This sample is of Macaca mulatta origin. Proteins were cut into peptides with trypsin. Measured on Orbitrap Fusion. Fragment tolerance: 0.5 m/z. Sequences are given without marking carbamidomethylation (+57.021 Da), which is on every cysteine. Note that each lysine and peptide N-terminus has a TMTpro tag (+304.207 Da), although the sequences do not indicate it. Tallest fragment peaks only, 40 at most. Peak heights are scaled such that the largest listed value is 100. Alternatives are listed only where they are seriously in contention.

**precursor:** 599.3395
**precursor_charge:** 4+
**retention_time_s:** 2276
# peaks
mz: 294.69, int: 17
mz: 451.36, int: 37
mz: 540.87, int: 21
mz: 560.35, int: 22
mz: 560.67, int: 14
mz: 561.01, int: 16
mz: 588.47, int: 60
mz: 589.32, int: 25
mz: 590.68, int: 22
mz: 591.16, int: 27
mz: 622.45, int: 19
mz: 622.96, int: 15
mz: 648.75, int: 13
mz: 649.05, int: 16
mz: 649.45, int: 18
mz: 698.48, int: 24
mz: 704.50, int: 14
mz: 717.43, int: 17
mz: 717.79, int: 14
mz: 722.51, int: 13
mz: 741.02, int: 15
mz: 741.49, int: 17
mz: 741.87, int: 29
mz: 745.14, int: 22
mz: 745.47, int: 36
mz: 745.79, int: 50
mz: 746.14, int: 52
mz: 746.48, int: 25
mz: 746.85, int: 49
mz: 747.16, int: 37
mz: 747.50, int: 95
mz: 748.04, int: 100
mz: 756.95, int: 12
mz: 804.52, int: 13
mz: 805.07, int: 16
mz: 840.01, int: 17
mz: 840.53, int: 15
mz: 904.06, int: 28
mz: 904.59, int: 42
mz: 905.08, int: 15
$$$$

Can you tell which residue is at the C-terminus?
K, lysine.

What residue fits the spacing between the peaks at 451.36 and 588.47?
The interval measures 137.11 and matches histidine (H), residue mass 137.06.

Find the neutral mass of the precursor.
The neutral mass is 2393.329 Da, from (m/z − 1.00728) × 4.

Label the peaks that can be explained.
y1 = 451.36; y2 = 588.47; y2^2+ = 294.69; b4^2+ = 540.87; b5^2+ = 622.45; b7^2+ = 747.50; b8^2+ = 804.52; b9^2+ = 840.01; b10^2+ = 904.06; y3-H2O = 698.48; y8-H2O^2+ or b11^3+ = 649.05; y2 iso1 = 589.32

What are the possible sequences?
KSQQYYSNAQHK (confident, 99%)